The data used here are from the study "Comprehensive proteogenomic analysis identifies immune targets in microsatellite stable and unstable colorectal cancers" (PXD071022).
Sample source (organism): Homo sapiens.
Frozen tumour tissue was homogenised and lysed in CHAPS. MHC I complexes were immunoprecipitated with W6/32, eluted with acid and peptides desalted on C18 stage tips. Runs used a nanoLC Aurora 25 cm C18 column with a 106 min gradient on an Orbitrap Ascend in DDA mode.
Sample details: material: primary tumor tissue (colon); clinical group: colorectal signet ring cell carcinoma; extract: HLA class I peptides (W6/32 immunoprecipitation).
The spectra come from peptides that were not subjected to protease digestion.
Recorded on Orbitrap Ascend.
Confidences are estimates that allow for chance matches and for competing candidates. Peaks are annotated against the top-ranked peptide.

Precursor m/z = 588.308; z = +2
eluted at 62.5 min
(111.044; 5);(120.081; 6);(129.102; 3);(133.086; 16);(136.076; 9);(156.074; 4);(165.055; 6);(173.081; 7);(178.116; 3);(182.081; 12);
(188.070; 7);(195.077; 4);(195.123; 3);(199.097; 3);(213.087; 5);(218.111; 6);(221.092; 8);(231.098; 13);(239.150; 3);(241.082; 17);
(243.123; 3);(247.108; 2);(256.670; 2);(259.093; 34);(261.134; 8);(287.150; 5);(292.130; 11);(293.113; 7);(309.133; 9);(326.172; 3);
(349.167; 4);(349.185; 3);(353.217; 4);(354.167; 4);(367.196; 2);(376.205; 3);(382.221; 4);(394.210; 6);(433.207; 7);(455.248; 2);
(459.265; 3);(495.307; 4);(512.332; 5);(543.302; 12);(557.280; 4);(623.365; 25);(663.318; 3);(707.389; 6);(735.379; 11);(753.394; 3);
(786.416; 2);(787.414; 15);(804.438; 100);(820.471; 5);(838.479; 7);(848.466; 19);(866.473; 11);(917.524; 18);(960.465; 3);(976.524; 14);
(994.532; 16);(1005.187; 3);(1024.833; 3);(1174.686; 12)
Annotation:
ion	m/z
y1	182.081
y5	707.389
y6	804.438
y7	917.524
y7^2	459.265
b2	259.093
b6	753.394
b7	866.473
b8	994.532
y2-H2O	292.130
y2-NH3	293.113
y6-NH3	787.414
y6-NH3^2	394.210
b2-H2O	241.082
b3-H2O	354.167
b6-H2O	735.379
b7-H2O	848.466
b8-H2O	976.524
a2	231.098
a7	838.479
internal PRQ	382.221
internal IPRQ	495.307
internal PRQLQ	623.365
imm(Y)	136.076
Rank 1: EEIPRQLQY
Est. probability: 99%
Formula: C52H82N14O17
Calculated monoisotopic mass: 1174.5982 Da
Cleavages seen: 6 of 8
Protein match: Translocating chain-associated membrane protein 2 (TRAM2, Q15035)
Protein's organism: Homo sapiens
Neutral mass: 1174.601 Da